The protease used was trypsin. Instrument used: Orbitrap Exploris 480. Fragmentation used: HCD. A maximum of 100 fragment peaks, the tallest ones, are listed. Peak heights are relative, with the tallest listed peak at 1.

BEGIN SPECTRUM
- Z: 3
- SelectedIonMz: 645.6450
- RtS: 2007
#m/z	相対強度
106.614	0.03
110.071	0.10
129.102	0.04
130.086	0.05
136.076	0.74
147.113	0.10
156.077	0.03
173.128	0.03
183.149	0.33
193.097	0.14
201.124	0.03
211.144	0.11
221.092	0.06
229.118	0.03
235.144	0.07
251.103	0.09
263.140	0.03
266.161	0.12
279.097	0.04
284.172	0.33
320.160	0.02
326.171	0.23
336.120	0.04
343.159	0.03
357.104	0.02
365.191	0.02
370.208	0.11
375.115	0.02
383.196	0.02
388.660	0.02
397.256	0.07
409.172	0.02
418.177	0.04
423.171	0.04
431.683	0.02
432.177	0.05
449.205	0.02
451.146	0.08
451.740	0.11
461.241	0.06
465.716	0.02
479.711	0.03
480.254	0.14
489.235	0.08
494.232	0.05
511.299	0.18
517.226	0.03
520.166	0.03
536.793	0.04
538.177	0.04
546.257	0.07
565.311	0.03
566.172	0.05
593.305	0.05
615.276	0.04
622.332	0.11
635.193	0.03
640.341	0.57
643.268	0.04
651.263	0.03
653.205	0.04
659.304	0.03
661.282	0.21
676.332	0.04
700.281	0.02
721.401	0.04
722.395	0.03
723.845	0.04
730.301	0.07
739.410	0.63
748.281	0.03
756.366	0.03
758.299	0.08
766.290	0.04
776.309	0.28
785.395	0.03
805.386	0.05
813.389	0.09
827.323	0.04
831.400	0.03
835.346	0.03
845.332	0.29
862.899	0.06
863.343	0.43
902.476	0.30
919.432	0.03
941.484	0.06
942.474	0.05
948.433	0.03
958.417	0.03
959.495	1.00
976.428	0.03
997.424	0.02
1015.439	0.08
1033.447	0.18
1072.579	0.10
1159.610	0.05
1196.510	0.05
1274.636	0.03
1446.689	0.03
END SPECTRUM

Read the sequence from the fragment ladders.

Taking the precursor at m/z 645.6450 with its charge of 3+, we get a neutral mass of 1933.913 Da.

y ladder, read from the C-terminal end, beginning with water plus a proton (19.018):
y1 147.113: +128.095 = K
y2 284.172: +137.059 = H
y3 397.256: +113.084 = L/I
y4 511.299: +114.043 = N
y5 640.341: +129.042 = E
y6 739.410: +99.069 = V
y7 902.476: +163.066 = Y
y8 959.495: +57.019 = G
y9 1072.579: +113.084 = L/I
y10 1159.610: +87.031 = S
y11 1274.636: +115.026 = D
y13 1446.689: +172.053 = a gap that could be D + G
Step from the final y ion to the whole peptide (MH+): 488.23 = an unread stretch

b-ion series, N-terminus onward, starting at 1.007 (a proton):
b2 211.144: +210.137 = a gap that could be L/I + P
b3 326.171: +115.027 = D
b4 489.235: +163.064 = Y
b5 546.257: +57.022 = G
b6 661.282: +115.025 = D
b7 776.309: +115.027 = D
b8 863.343: +87.034 = S
b9 976.428: +113.085 = L/I
b10 1033.447: +57.019 = G
b11 1196.510: +163.063 = Y

Reading, N- to C-terminus: {210.137}DYGDDSLGYVENLHK (unresolved stretches are given as masses). L stands for leucine or isoleucine, which have the same mass.

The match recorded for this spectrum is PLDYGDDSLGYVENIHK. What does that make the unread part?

The gap of 210.137 is PL, calculated 210.137.
Whole peptide: calculated 1933.906 Da, measured 1933.913.

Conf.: 99%
Interpreted peaks: 110.071: imm H | 129.102: y1-H2O+ | 130.086: y1-NH3+ | 136.076: imm Y | 147.113: y1+ | 173.128: int. SL-CO | 183.149: a2+ | 193.097: int. YG-CO | 201.124: int. SL | 211.144: b2+ | 221.092: int. YG | 229.118: int. LD | 235.144: int. YV-CO | 251.103: int. DY-CO | 263.140: int. YV | 266.161: y2-H2O+ | 279.097: int. DY | 284.172: y2+ | 320.160: int. GYV | 326.171: b3+ | 336.120: int. DYG | 343.159: int. VEN | 365.191: int. NIH | 370.208: y6++ | 375.115: int. GDDS | 397.256: y3+ | 449.205: int. LDYG | 451.146: int. DYGD | 451.740: y7++ | 461.241: a4+ | 480.254: y8++ | 489.235: b4+ | 511.299: y4+ | 536.793: y9++ | 546.257: b5+ | 622.332: y5-H2O+ | 640.341: y5+ | 643.268: b6-H2O+ | 661.282: b6+ | 721.401: y6-H2O+ | 723.845: y13++ | 739.410: y6+ | 758.299: b7-H2O+ | 776.309: b7+ | 805.386: y14++ | 835.346: a8+ | 845.332: b8-H2O+ | 862.899: y15++ | 863.343: b8+ | 902.476: y7+ | 919.432: y16++ | 941.484: y8-H2O+ | 942.474: y8-NH3+ | 948.433: a9+ | 958.417: b9-H2O+ | 959.495: y8+ | 976.428: b9+ | 1015.439: b10-H2O+ | 1033.447: b10+ | 1072.579: y9+ | 1159.610: y10+ | 1196.510: b11+ | 1274.636: y11+ | 1446.689: y13+